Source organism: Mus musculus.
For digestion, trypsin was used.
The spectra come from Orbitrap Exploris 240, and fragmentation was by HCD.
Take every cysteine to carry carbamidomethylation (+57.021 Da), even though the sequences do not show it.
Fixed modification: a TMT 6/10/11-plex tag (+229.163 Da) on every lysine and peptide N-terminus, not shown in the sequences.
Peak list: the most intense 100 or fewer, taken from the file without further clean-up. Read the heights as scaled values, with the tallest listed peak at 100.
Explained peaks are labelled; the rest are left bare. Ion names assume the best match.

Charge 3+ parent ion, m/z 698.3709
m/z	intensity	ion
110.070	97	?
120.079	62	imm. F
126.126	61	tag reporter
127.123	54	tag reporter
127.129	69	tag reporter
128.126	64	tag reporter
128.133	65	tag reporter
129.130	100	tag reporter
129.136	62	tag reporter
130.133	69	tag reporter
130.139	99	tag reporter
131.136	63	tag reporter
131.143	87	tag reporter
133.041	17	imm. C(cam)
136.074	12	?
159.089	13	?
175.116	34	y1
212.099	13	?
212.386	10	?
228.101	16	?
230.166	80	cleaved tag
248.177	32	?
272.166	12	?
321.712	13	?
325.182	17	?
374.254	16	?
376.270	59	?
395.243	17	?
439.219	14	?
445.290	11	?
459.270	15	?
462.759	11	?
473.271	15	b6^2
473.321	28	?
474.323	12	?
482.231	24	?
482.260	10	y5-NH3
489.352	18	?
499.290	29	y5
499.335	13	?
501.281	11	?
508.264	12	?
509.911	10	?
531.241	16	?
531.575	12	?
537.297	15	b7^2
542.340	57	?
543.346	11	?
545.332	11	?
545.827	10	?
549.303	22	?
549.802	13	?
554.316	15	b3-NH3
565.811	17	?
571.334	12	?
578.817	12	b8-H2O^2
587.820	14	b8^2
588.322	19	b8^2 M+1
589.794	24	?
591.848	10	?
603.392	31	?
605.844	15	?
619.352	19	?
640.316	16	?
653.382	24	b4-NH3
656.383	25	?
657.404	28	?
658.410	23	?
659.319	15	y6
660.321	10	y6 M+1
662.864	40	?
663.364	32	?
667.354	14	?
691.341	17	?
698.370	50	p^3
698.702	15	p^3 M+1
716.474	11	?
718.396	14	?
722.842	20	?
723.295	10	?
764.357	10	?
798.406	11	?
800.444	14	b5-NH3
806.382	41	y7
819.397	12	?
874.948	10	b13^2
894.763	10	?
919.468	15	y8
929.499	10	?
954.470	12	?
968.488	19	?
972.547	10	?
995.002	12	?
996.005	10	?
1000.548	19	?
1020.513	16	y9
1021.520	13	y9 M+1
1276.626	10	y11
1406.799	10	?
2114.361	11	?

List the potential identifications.
GRQVFQQTLFCPGGLR 99%